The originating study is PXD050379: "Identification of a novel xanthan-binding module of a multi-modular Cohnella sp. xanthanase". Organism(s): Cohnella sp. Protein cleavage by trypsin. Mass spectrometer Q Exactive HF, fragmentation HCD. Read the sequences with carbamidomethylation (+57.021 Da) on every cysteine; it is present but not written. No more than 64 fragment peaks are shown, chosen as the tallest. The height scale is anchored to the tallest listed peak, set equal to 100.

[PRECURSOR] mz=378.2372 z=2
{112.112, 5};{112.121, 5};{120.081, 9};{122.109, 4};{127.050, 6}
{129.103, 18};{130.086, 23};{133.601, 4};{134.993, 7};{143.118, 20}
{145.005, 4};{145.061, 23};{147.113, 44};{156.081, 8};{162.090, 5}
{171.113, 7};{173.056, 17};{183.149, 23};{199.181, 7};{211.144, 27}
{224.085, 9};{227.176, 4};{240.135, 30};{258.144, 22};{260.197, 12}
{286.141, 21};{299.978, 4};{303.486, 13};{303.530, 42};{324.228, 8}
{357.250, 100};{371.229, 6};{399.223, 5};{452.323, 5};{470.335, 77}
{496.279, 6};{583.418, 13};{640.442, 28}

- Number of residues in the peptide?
  It contains 7 residues.

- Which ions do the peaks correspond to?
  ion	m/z
y1	147.11
y2	260.20
y3	357.25
y4	470.34
b3	286.14
b4	399.22
b5	496.28
y1-18	129.10
y1-17	130.09
y4-18	452.32
a3	258.14
a4	371.23
internal-PL-28	183.15
internal-PL	211.14
internal-LPI	324.23

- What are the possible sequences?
  STPLPIK
Probability correct: 0.85

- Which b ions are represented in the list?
  b3, b4 and b5.

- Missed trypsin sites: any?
  The peptide contains none.

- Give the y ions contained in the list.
  y1, y2, y3 and y4.